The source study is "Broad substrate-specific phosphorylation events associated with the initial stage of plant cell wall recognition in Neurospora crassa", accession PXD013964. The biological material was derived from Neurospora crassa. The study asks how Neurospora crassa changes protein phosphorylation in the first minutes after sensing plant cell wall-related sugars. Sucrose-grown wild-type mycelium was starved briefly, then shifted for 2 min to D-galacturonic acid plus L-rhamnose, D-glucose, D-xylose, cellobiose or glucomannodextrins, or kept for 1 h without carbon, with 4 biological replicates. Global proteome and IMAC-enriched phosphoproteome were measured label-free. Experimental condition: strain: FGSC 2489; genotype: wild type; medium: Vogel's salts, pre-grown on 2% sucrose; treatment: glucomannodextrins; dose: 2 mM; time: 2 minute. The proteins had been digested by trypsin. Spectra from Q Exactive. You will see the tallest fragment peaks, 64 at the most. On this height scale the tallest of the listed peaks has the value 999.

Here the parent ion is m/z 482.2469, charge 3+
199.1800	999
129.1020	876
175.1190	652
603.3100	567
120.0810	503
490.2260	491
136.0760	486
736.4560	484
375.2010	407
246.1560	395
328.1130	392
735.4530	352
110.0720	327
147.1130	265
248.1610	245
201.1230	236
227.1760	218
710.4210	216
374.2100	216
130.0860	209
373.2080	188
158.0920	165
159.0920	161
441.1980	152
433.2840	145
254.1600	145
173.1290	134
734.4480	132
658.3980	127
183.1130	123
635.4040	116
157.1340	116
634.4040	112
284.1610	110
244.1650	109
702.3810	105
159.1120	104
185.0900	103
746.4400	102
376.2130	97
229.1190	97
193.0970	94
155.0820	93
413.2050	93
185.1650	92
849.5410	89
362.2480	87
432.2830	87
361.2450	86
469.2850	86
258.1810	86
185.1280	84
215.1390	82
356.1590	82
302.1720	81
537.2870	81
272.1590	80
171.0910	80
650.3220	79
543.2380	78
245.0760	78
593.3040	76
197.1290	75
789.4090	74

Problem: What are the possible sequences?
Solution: SKPDDLSVLDEAR, firm, 99%

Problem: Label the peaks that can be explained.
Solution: y1 175.1190, y2 246.1560, y3 375.2010, y4 490.2260, y5 603.3100, y6 702.3810, y7 789.4090, b5 543.2380, y1-NH3 158.0920, b8-NH3(2+) 413.2050, PDD internal 328.1130, PDDL internal 441.1980

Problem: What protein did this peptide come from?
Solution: Casein kinase II subunit beta-1 (ckb-1, Q8TG12), residues 271 to 283.